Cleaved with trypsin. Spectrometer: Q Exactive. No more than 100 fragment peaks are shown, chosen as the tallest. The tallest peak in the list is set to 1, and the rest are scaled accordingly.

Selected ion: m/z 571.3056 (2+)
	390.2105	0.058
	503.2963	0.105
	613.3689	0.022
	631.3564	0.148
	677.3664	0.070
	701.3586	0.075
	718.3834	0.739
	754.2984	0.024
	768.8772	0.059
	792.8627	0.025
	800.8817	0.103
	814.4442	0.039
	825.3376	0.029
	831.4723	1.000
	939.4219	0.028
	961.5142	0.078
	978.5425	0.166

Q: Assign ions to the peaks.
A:
* 390.2105 = y3
* 503.2963 = y4
* 631.3564 = y5
* 718.3834 = y6
* 831.4723 = y7
* 978.5425 = y8
* 701.3586 = y6-NH3
* 814.4442 = y7-NH3
* 961.5142 = y8-NH3

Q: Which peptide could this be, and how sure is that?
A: YFLSQLQSR, probability 0.99

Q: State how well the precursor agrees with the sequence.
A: m/z (calc) = 571.3037; error = +3.4 ppm.

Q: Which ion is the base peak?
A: That's y7 at m/z 831.4723, in other words the last 7 residues (LSQLQSR), charge 1+.

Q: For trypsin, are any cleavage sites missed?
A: Missed sites: 0.